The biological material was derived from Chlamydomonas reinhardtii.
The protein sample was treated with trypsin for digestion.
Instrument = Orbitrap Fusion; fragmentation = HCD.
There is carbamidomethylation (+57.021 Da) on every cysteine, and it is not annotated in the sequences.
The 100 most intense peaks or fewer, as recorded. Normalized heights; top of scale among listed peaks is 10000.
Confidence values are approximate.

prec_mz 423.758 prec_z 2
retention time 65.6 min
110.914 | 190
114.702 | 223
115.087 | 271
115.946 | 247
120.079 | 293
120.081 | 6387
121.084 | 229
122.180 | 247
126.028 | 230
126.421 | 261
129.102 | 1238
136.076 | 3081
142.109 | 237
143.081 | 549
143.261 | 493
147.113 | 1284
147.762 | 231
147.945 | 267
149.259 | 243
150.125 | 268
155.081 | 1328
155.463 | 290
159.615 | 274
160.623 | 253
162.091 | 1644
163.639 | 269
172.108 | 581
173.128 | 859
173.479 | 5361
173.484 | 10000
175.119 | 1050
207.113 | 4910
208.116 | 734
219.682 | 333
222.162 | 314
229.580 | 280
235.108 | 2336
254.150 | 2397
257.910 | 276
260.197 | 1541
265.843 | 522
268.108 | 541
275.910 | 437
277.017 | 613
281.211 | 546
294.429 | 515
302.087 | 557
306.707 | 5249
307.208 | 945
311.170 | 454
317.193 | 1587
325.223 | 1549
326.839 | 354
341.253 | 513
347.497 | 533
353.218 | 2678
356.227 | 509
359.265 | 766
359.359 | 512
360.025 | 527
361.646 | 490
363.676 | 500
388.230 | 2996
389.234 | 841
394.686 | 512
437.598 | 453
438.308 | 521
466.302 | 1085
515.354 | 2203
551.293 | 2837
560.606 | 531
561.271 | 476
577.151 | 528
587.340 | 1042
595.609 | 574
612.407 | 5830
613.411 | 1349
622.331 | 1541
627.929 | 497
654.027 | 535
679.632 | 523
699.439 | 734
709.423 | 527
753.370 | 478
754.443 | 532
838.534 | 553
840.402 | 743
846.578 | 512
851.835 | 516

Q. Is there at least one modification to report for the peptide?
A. No modifications to list.

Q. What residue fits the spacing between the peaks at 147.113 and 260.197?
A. Subtraction gives 113.084, which matches the residue mass of leucine or isoleucine (L/I) (113.084).

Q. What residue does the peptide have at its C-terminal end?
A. K, lysine.

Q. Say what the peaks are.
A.
120.081	Imm-F
612.407	y6
306.707	y6 2+
207.113	a2
353.218	int(PGVV)
254.150	int(PGV)
235.108	b2
515.354	y5
260.197	y2
613.411	y6 M+1
147.113	y1
129.102	y1-H2O
466.302	int(PGVVL)
307.208	y6 2+ M+1
359.265	y3
208.116	a2 M+1
699.439	y7
341.253	y3-H2O
121.084	Imm-F M+1

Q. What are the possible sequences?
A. FSPGVVLK (99%)
Likely interfering peptide: GSATLSMAYAAAR, 3+, precursor 423.88. Ions: y1 175.119, y3 317.193, y4 388.230, y5 551.293, y6 622.331, y7 753.370, y8 840.402